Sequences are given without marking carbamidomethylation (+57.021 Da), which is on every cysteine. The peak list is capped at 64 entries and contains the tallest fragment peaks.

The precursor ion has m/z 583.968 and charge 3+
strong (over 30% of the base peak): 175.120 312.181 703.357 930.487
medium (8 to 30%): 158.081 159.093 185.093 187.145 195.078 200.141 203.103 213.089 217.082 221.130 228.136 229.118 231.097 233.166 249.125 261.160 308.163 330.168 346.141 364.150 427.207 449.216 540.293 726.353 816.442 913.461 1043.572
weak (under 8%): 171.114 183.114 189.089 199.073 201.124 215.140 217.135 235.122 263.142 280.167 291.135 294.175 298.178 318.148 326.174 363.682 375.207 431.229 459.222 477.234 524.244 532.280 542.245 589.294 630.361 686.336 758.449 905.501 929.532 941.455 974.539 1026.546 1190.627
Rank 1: ETIDTFINLYLDHR - 99%
PTMs: none
Formula: C79H120N20O25
Matched intensity: 75%
Bonds covered: 9 of 13
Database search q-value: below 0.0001
Residues whose order the peaks leave open: E1-T2, I3-F6
Interpreted peaks: y1 175.120; internal-TI-CO 187.145; internal-DT-CO 189.089; internal-DT-H2O 199.073; internal-IN-CO 200.141; internal-ID-CO 201.124; a2 203.103; b2-H2O 213.089; internal-TI 215.140; internal-DT 217.082; internal-TF-CO 221.130; internal-IN 228.136; internal-ID 229.118; b2 231.097; internal-FI-CO 233.166; internal-TF 249.125; internal-FI 261.160; y2 312.181; b3-H2O 326.174; internal-TID 330.168; internal-DTF-H2O 346.141; internal-DTF 364.150; internal-FIN 375.207; y3 427.207; internal-IDTF 477.234; y4 540.293; b5-H2O 542.245; y5-NH3 686.336; y5 703.357; y6 816.442; y7-NH3 913.461; y7 930.487; y8-NH3 1026.546; y8 1043.572

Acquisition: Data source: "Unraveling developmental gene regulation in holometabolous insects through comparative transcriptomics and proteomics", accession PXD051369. Sample organism: Bombyx mori. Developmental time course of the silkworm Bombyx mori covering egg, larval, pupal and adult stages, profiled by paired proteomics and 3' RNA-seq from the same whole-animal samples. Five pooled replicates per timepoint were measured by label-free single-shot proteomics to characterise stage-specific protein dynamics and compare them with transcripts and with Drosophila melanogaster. Sample details: material: whole animal; time: egg, freshly laid (white); stage: egg. The protease here was trypsin. Mass spectrometer Orbitrap Exploris 480, fragmentation HCD.